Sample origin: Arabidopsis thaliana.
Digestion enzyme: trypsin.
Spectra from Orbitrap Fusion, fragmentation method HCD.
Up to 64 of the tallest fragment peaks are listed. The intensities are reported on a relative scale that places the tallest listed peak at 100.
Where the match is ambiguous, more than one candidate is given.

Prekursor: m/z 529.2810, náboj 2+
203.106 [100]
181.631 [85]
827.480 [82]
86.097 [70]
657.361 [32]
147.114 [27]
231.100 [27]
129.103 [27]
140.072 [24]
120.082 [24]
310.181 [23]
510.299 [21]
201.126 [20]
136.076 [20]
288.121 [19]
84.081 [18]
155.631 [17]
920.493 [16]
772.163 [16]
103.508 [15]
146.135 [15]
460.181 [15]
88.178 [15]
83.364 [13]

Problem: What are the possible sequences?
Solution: {"TEGLFSLYK": "99%"}

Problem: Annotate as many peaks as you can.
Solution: 203.11 a2 | 827.48 y7 | 86.10 Imm-L/I | 657.36 y5 | 147.11 y1 | 231.10 b2 | 129.10 y1-H2O | 120.08 Imm-F | 310.18 y2 | 510.30 y4 | 201.13 internal SL | 136.08 Imm-Y | 288.12 b3 | 84.08 Imm-K-NH3